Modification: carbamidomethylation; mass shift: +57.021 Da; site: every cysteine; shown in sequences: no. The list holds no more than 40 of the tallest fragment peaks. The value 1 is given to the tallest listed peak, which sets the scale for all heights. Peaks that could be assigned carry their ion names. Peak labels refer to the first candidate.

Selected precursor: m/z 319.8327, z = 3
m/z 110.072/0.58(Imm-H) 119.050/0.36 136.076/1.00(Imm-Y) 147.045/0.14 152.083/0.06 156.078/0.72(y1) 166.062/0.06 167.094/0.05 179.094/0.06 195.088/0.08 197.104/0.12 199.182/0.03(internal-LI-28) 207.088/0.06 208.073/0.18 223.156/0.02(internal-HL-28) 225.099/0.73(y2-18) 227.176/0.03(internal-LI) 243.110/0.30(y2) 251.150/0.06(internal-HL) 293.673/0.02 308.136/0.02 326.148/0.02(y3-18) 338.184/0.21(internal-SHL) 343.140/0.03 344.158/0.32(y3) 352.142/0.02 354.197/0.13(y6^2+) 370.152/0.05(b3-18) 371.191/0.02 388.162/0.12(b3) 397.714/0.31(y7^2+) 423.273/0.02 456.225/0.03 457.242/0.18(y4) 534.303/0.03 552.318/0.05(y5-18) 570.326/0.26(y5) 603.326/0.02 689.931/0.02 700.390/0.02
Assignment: YSHLITSH
P(correct): 99%
Other candidates: none close
Modified residues: none | Molecular formula: C43H64N12O13 | Mass error: +4.9 ppm | Backbone bonds with an ion: 7 of 7 | Protein match: Beta-1,3-galactosyltransferase 2 (B3GALT2, O43825) | Residues: 376-383 | Protein's organism: Homo sapiens | Precursor neutral mass: 956.476 Da | Stretches of unproven order: none

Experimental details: Biological source: Homo sapiens. Which fragmentation method? HCD.